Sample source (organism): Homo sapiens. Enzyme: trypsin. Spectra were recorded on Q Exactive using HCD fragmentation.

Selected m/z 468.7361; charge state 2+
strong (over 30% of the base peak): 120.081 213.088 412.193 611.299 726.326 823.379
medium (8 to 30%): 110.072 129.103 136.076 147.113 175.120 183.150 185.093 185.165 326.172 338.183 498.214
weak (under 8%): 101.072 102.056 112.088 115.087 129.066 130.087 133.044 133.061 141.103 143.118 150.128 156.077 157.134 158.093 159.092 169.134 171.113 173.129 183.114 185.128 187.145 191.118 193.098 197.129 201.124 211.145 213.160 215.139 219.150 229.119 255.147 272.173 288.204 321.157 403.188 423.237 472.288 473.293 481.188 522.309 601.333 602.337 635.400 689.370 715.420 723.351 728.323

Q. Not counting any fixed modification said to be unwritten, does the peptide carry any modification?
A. Yes (carbamidomethylation on C5).

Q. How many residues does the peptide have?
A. Peptide length = 7 residues.

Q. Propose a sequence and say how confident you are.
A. LPDIC(cam)YR (firm)

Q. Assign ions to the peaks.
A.
ion	m/z
imm R-NH3	112.088
imm C(cam)	133.044
imm Y	136.076
y(1)-NH3	158.093
y(1)	175.120
a(2)	183.150
PD-CO internal	185.093
DI-CO internal	201.124
b(2)	211.145
PD internal	213.088
DI internal	229.119
y(2)-NH3	321.157
b(3)	326.172
y(2)	338.183
y(6)-H2O 2+	403.188
y(6) 2+	412.193
y(3)-NH3	481.188
y(3)	498.214
y(4)	611.299
y(5)	726.326
y(6)	823.379

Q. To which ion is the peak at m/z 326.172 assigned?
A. m/z 326.172 is assigned as b(3), that is, the first 3 residues (LPD), charge 1+.